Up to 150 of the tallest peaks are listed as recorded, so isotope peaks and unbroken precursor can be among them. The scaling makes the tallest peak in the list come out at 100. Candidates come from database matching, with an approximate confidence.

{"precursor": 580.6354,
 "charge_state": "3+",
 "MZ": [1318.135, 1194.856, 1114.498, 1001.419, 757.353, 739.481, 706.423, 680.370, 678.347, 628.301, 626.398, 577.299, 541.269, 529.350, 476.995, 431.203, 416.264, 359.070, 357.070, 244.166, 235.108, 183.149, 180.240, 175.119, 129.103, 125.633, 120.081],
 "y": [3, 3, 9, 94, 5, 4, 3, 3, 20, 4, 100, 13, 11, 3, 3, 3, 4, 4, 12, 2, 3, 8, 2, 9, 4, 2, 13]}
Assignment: RAPSESEEDIPLLQR
Probability: 99%
Modifications: none
Calculated monoisotopic mass: 1738.8850 Da
Matched intensity: 71%
Backbone bonds with an ion: 8 of 14
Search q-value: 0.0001
Precursor neutral mass: 1738.884 Da
Order not fixed by the main ion series: R1-E5, E8-D9, L13-Q14
Peaks accounted for: y1 (175.119) | y3 (416.264) | y4 (529.350) | b5 (541.269) | y5 (626.398) | b6 (628.301) | y6 (739.481) | b7 (757.353) | b9 (1001.419) | b10 (1114.498)

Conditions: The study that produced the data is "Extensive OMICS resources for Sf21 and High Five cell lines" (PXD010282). Organisms in this study: Spodoptera frugiperda and Trichoplusia ni. Sample conditions: strain: High Five; material: cells; extract: tryptic peptides, high pH reversed-phase prefractionated; method: MaxQuant Andromeda peak list, HCD FTMS. The sample was digested using trypsin. These are deconvoluted peaks, so an ion of higher charge, the precursor included, can appear at its 1+ m/z.